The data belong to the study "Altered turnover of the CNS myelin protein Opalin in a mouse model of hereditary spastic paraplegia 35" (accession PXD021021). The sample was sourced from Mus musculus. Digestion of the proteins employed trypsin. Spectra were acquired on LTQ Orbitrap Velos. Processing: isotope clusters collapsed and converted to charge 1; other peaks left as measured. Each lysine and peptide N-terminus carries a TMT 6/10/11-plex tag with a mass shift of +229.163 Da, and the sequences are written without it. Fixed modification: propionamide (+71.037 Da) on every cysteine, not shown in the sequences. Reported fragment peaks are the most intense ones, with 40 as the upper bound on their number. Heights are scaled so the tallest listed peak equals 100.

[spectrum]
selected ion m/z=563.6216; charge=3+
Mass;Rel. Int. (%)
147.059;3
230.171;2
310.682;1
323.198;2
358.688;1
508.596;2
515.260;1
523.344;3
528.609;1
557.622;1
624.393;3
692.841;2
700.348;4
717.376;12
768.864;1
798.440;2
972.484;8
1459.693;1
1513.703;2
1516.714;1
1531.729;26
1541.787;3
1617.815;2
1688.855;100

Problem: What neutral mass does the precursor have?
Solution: 1687.843 Da. Working: subtract the proton mass 1.00728 from the m/z, then multiply by 3.

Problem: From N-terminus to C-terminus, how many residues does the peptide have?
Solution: 9 residues long.

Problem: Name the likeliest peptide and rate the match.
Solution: SREDCCTKF (99%)

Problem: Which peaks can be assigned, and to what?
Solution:
* 230.17 = cleaved tag
* 523.34 = y2
* 557.62 = precursor-H2O+++
* 624.39 = y3
* 700.35 = b4-NH3
* 717.38 = b4
* 798.44 = y4
* 972.48 = y5
* 1688.86 = precursor